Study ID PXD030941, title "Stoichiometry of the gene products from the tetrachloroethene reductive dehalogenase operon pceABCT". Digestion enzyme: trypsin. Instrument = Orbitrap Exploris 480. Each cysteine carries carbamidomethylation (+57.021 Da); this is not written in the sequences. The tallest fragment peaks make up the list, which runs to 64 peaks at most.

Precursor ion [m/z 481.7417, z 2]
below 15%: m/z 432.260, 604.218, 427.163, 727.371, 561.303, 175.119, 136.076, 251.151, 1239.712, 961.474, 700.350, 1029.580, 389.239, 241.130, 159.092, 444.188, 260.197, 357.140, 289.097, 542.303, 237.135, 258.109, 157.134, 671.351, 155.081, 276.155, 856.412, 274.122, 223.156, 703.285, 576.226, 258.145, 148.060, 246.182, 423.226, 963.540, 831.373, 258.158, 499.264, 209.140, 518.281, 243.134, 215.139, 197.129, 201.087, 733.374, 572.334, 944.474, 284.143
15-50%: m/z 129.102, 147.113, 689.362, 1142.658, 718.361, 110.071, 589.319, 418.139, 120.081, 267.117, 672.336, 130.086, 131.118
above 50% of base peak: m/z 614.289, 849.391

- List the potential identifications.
  ICQEWVK 99%

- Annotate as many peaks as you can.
  y1 = 147.113; y2 = 246.182; y3 = 432.260; y4 = 561.303; y5 = 689.362; y6 = 849.391; b2 = 274.122; y1-H2O = 129.102; y1-NH3 = 130.086; y5-H2O = 671.351; y5-NH3 = 672.336; internal CQE = 418.139; internal QEW = 444.188; internal CQEW = 604.218; W immonium = 159.092